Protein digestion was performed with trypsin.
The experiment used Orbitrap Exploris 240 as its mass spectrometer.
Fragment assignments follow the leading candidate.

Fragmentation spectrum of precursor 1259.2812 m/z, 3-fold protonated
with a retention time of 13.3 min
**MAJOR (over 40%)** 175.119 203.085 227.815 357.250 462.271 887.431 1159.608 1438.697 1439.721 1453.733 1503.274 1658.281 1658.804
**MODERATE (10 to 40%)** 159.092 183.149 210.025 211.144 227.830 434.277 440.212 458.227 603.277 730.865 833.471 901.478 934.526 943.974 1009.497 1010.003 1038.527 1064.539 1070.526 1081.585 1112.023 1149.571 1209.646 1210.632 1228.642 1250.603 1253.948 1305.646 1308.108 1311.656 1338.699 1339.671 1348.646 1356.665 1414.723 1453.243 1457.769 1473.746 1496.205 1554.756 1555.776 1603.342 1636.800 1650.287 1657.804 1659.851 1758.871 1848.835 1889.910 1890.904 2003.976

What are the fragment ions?
mz,ion
175.119,y1 +R
833.471,y7
934.526,y8 +T
1081.585,y9 +F
1209.646,y10 +Q
1338.699,y11 +E
1439.721,y12 +T
1554.756,y13 +D
1758.871,y15 +GF
1889.910,y16 +M
1070.526,y18 2+ +HL
1308.108,y23 2+
1356.665,y24 2+ +P
1657.804,y29 2+
462.271,b4
901.478,b8
1064.539,b9 +Y
1305.646,b12 +PSG
1473.746,b14 +PA
1636.800,b15 +Y
887.431,b16 2+ +H
943.974,b17 2+ +L
1009.497,b18 2+ +M
434.277,a4
440.212,int(PNLD)
603.277,int(PNLDY)
1010.003,b18 2+ iso1
1890.904,y16 iso1

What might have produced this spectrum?
KGIYPNLDYPSGPAYHLMGFDTEQFTPIFVMAR - 0.99

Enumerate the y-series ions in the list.
y1, y7, y8, y9, y10, y11, y12, y13, y15, y16, y18, y23, y24 and y29.

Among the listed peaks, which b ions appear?
b4, b8, b9, b12, b14, b15, b16, b17 and b18.

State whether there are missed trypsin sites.
Yes; the enzyme missed 1, after K1.

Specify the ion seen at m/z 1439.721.
The peak at m/z 1439.721 is the ion y12, which here means the last 12 residues (TEQFTPIFVMAR), charge 1+.